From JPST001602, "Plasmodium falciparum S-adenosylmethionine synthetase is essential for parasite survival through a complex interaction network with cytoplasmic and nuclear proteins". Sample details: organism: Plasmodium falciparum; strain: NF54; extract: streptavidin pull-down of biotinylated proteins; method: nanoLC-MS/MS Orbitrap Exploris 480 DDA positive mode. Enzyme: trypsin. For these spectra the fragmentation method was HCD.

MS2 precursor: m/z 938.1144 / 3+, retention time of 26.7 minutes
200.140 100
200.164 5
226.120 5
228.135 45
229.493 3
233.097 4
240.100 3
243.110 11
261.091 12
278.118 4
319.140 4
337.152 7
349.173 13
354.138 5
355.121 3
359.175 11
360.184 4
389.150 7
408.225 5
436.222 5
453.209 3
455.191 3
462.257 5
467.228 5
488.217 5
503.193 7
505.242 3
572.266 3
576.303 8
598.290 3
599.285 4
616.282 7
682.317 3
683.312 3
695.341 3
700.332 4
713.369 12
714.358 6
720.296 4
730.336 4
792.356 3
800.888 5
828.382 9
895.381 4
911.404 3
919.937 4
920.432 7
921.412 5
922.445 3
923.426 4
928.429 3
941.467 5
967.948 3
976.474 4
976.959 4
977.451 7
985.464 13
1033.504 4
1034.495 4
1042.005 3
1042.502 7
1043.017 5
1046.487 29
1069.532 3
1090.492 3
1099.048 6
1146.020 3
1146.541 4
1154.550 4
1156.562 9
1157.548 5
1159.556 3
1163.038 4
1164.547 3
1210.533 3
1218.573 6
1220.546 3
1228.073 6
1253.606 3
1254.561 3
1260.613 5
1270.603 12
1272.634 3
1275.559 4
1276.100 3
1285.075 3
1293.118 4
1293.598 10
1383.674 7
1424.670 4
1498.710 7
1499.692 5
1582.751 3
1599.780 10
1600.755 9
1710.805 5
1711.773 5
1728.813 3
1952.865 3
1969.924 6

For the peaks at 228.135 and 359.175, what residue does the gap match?
For a gap of 131.040, the match is methionine (M), with residue mass 131.040.

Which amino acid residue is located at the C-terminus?
Lysine, K.

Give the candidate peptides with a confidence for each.
* NIMEQNINQQTDINSQLDHNISDK: high

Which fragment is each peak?
200.140 a2; 228.135 b2; 233.097 internal ME-CO; 243.110 internal QN; 261.091 internal ME; 349.173 y3; 359.175 b3; 389.150 internal MEQ; 462.257 y4; 488.217 b4; 503.193 internal MEQN; 576.303 y5; 616.282 b5; 695.341 y6-H2O; 713.369 y6; 828.382 y7; 919.937 y16-NH3(2+); 920.432 y16-NH3(2+) iso1; 928.429 y16(2+); 941.467 y8; 976.474 y17-H2O(2+); 976.959 y17-NH3(2+); 985.464 y17(2+); 1033.504 y18-NH3(2+); 1042.005 y18(2+); 1042.502 y18(2+) iso1; 1069.532 y9; 1099.048 y19(2+); 1154.550 y20-NH3(2+); 1156.562 y10; 1163.038 y20(2+); 1218.573 y21-H2O(2+); 1270.603 y11; 1276.100 b22(2+); 1293.118 y22(2+); 1383.674 y12; 1498.710 y13; 1582.751 y14-NH3; 1599.780 y14; 1710.805 y15-NH3; 1952.865 y17-NH3; 1969.924 y17

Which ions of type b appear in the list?
b2, b3, b4, b5 and b22.

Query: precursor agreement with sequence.
The computed m/z is 938.1104; the error is therefore +4.3 ppm.